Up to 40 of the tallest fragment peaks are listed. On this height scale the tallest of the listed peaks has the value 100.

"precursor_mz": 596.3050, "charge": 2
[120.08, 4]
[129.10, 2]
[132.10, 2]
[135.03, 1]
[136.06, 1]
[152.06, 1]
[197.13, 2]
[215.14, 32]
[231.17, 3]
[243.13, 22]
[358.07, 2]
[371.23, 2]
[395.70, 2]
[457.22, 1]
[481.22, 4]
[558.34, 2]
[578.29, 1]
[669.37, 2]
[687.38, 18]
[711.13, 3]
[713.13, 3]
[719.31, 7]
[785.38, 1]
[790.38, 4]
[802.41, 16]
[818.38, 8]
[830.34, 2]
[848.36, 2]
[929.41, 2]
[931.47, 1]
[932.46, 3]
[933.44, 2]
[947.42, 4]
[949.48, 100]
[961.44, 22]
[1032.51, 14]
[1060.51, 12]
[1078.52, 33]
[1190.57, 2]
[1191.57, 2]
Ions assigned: 120.08 imm(F), 132.10 y1, 215.14 a2, 231.17 y2, 243.13 b2, 457.22 int. ERGN, 481.22 b8++, 558.34 y5, 669.37 y6-H2O, 687.38 y6, 785.38 y7-NH3, 802.41 y7, 931.47 y8-H2O, 933.44 a8, 949.48 y8, 961.44 b8, 1032.51 a9, 1060.51 b9, 1078.52 y9
Likeliest peptide: IEFDERGNVI [99%]
Precursor mass error: +1.9 ppm
Explained intensity: 84%
Backbone bonds with an ion: 7 of 9
From protein: 5'-nucleotidase (NT5E, P21589)
Location: 292-301
Species: Homo sapiens

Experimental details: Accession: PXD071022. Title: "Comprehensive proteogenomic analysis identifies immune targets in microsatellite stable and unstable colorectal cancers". The sample analysed here came from Homo sapiens. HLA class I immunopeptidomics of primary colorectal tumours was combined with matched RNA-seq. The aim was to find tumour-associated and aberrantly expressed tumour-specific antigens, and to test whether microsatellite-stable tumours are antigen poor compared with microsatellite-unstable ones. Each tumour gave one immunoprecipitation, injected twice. Conditions of this sample: material: primary tumor tissue (colon); clinical group: colorectal adenocarcinoma; extract: HLA class I peptides (W6/32 immunoprecipitation). No digest: the peptides were measured without adding a protease. Data acquired on Orbitrap Ascend.